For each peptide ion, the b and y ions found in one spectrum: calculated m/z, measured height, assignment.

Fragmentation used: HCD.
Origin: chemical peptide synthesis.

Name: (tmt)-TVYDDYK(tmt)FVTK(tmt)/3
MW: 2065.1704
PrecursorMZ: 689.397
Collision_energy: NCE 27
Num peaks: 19
331.218 5 b1
376.276 5 y1
430.286 5 b2
477.323 6 y2
540.863 2 y5(2+)
576.392 4 y3
593.350 2 b3
622.394 100 y6(2+)
672.366 14 b7(2+)
679.908 38 y7(2+)
708.377 18 b4
723.460 7 y4
737.421 3 y8(2+)
745.900 7 b8(2+)
795.434 8 b9(2+)
818.953 6 y9(2+)
823.404 31 b5
845.958 3 b10(2+)
868.487 6 y10(2+)

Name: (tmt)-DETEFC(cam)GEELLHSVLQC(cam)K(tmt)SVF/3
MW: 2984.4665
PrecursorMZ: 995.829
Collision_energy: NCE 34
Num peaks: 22
345.197 31 b1
474.240 17 b2
704.330 56 b4
709.445 31 y4
717.392 42 y10(2+)
830.476 8 y12(2+)
845.385 39 b12(2+)
851.398 67 b5
869.475 56 y5
888.901 44 b13(2+)
938.435 17 b14(2+)
997.534 64 y6
1011.429 56 b6
1068.451 28 b7
1110.618 69 y7
1197.493 33 b8
1209.686 33 y8
1296.718 100 y9
1326.536 97 b9
1433.777 39 y10
1439.620 64 b10
1552.704 56 b11

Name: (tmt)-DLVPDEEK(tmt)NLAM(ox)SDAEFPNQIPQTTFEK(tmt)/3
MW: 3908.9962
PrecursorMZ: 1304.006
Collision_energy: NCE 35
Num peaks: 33
345.197 12 b1
376.276 14 y1
458.281 21 b2
505.318 6 y2
540.300 3 y7(2+)
557.350 33 b3
652.387 9 y3
692.890 2 b8(2+)
749.911 5 b9(2+)
753.434 9 y4
766.420 1 y11(2+)
769.429 10 b5
806.453 6 b10(2+)
841.972 7 b11(2+)
854.482 10 y5
898.472 2 b6
915.490 2 b12(2+)
959.006 1 b13(2+)
982.541 2 y6
1016.519 8 b14(2+)
1027.515 3 b7
1052.038 3 b15(2+)
1079.593 100 y7
1116.559 12 b16(2+)
1190.093 8 b17(2+)
1192.677 7 y8
1263.623 3 y20(2+)
1295.641 3 b19(2+)
1320.736 2 y9
1359.670 3 b20(2+)
1416.212 1 b21(2+)
1498.815 2 b9
1531.832 9 y11

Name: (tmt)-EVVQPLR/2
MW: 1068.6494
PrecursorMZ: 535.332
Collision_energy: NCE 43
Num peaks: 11
175.119 95 y1
288.203 2 y2
359.213 60 b1
385.256 23 y3
458.281 100 b2
513.314 5 y4
557.350 97 b3
612.383 11 y5
685.408 70 b4
711.451 24 y6
782.461 2 b5

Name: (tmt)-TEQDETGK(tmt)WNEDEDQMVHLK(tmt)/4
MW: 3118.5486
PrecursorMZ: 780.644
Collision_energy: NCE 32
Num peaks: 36
313.713 93 y3(2+)
331.218 3 b1
363.247 19 y4(2+)
376.276 78 y1
428.767 10 y5(2+)
460.260 7 b2
489.360 91 y2
492.797 21 y6(2+)
550.310 5 y7(2+)
588.319 5 b3
614.831 7 y8(2+)
626.419 100 y3
672.345 2 y9(2+)
674.361 33 b8(2+)
703.346 21 b4
725.487 26 y4
763.396 5 y15(3+)
767.401 28 b9(2+)
793.888 3 y11(2+)
806.411 9 y16(3+)
824.423 16 b10(2+)
832.389 10 b5
856.528 7 y5
877.739 21 b18(3+)
886.927 2 y12(2+)
887.439 3 y18(3+)
888.944 16 b11(2+)
915.434 5 b19(3+)
930.453 2 y19(3+)
933.436 3 b6
946.457 26 b12(2+)
1010.979 10 b13(2+)
1068.492 47 b14(2+)
1132.521 36 b15(2+)
1198.042 26 b16(2+)
1247.576 22 b17(2+)

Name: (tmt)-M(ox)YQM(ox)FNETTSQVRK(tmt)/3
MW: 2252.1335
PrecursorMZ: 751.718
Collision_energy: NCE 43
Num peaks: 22
266.692 5 y2(2+)
316.226 6 y3(2+)
376.276 100 y1
377.206 22 b1
380.256 15 y4(2+)
423.772 36 y5(2+)
474.295 29 y6(2+)
524.819 37 y7(2+)
532.377 9 y2
540.269 12 b2
589.341 9 y8(2+)
631.445 5 y3
646.362 8 y9(2+)
668.328 15 b3
719.896 23 y10(2+)
759.504 6 y4
815.363 4 b4
846.536 12 y5
1048.631 17 y7
1177.674 7 y8
1291.717 10 y9
1438.785 5 y10

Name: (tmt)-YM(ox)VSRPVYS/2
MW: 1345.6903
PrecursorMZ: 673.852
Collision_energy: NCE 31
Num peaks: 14
269.113 43 y2
393.234 58 b1
441.739 66 b5(2+)
465.234 32 y4
490.265 3 b6(2+)
539.799 27 b7(2+)
540.269 19 b2
621.336 100 y5
639.337 31 b3
708.367 25 y6
726.369 10 b4
807.436 25 y7
882.471 10 b5
954.471 21 y8

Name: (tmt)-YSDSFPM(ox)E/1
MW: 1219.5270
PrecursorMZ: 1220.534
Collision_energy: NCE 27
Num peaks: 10
295.096 1 y2
392.149 11 y3
393.234 6 b1
480.266 5 b2
539.217 2 y4
595.292 36 b3
682.325 25 b4
829.393 100 b5
926.446 4 b6
1073.481 6 b7

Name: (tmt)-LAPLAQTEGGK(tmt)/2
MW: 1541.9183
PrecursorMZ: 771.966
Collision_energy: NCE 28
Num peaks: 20
343.254 49 b1
376.276 5 y1
414.291 100 b2
433.297 6 y2
490.319 22 y3
511.344 2 b3
565.324 15 y9(2+)
600.843 14 y10(2+)
619.361 11 y4
624.428 14 b4
695.465 13 b5
720.409 18 y5
823.524 10 b6
848.468 13 y6
919.505 14 y7
924.572 3 b7
1032.589 3 y8
1053.614 6 b8
1129.641 51 y9
1200.679 17 y10

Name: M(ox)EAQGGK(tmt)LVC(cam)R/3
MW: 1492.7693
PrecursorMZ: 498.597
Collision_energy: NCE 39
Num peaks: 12
175.119 96 y1
277.085 26 b2
335.150 14 y2
348.122 9 b3
434.218 10 y3
481.294 23 y6(2+)
509.805 100 y7(2+)
547.302 13 y4
573.834 63 y8(2+)
609.353 76 y9(2+)
673.874 22 y10(2+)
1060.566 9 b8

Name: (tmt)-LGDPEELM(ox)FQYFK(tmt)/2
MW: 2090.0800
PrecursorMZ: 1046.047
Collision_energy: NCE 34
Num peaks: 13
343.254 9 b1
376.276 15 y1
400.276 5 b2
515.303 100 b3
523.344 10 y2
686.407 10 y3
741.398 5 b5
814.466 5 y4
870.441 9 b6
961.534 6 y5
983.525 6 b7
1130.560 1 b8
1576.792 3 y10

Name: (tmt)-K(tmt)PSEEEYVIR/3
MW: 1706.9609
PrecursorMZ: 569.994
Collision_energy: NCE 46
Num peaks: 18
175.119 100 y1
288.203 13 y2
294.218 9 b1(2+)
386.260 5 b3(2+)
387.271 8 y3
450.781 22 b4(2+)
515.303 42 b5(2+)
550.335 24 y4
579.824 65 b6(2+)
587.428 15 b1
661.356 10 b7(2+)
679.377 16 y5
808.420 15 y6
937.463 5 y7
1024.495 9 y8
1029.598 3 b5
1121.547 40 y9
1158.641 6 b6

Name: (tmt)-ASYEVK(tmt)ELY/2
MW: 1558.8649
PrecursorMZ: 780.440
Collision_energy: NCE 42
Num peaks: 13
301.207 29 b1
388.239 33 b2
551.303 23 b3
568.839 16 b6(2+)
633.361 26 b7(2+)
680.345 100 b4
689.903 3 b8(2+)
779.414 41 b5
781.466 25 y4
880.534 17 y5
1009.577 11 y6
1172.640 4 y7
1259.672 9 y8

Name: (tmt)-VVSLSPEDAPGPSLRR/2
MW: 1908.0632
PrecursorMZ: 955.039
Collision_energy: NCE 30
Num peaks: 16
175.119 32 y1
329.239 14 b1
428.307 11 b2
515.339 11 b3
628.423 11 b4
715.455 18 b5
782.463 7 y7
853.500 93 y8
867.983 18 b15(2+)
941.551 11 b7
968.527 7 y9
1056.578 100 b8
1127.615 7 b9
1194.623 11 y11
1281.689 7 b11
1734.959 7 b15